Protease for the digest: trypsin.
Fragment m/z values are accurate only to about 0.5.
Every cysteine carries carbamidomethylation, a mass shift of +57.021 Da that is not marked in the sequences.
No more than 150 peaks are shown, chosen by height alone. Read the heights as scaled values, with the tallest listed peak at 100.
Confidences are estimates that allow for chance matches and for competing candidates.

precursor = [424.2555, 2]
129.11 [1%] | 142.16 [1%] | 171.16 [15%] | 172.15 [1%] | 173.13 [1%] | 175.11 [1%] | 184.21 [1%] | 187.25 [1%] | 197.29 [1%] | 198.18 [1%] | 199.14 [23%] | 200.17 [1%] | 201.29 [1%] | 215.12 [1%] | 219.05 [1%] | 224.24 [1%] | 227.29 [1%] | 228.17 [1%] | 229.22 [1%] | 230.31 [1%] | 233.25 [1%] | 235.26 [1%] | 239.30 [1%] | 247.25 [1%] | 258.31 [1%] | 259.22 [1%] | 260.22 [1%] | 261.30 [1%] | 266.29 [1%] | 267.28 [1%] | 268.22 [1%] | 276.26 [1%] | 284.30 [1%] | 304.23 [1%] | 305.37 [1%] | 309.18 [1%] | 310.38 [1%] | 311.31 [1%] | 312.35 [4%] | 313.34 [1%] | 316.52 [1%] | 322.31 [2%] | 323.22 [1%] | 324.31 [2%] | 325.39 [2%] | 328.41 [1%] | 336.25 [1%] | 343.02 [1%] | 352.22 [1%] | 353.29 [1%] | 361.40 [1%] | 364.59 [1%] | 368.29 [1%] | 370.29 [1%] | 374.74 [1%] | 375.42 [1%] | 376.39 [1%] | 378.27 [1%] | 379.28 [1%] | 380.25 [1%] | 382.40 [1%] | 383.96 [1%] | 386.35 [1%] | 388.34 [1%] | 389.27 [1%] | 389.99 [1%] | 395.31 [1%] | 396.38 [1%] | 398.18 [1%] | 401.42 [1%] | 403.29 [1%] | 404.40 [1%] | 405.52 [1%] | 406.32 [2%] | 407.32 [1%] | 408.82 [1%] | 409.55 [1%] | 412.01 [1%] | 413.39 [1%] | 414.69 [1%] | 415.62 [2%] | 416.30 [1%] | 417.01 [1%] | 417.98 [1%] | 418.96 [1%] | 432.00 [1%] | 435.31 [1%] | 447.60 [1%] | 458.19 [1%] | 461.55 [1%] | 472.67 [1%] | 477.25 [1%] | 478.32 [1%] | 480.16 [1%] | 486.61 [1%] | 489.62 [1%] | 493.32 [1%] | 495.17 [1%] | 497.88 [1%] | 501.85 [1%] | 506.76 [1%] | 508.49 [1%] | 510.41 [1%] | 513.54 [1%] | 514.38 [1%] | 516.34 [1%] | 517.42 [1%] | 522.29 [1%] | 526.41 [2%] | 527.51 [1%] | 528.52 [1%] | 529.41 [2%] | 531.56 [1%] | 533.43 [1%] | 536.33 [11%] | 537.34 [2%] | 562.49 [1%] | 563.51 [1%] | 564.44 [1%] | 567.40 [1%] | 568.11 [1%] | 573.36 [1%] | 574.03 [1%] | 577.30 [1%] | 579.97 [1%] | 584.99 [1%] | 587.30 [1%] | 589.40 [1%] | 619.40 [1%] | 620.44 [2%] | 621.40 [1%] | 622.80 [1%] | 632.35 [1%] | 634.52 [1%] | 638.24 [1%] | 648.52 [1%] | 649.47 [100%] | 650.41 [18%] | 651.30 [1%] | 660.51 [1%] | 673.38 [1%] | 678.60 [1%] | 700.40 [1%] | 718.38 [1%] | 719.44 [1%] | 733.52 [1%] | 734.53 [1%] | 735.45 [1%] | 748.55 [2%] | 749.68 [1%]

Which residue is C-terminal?
Arginine, i.e. R.

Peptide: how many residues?
It contains 7 residues.

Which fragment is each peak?
649.47 y(5) | 199.14 b(2) | 650.41 y(5) 13C | 171.16 a(2) | 536.33 y(4) | 312.35 b(3) | 325.39 y(5)(2+) | 537.34 y(4) 13C

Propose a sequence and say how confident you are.
1) VVLDVFR (confident, 98%)

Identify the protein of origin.
Uncharacterized protein (A0A8W8JFQ2), residues 60 to 66 (not unique: other genes encoding it, 1).

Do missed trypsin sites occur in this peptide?
It has none.

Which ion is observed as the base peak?
m/z 649.47 represents y(5), namely the last 5 residues (LDVFR), charge 1+.

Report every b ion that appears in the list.
b2 and b3.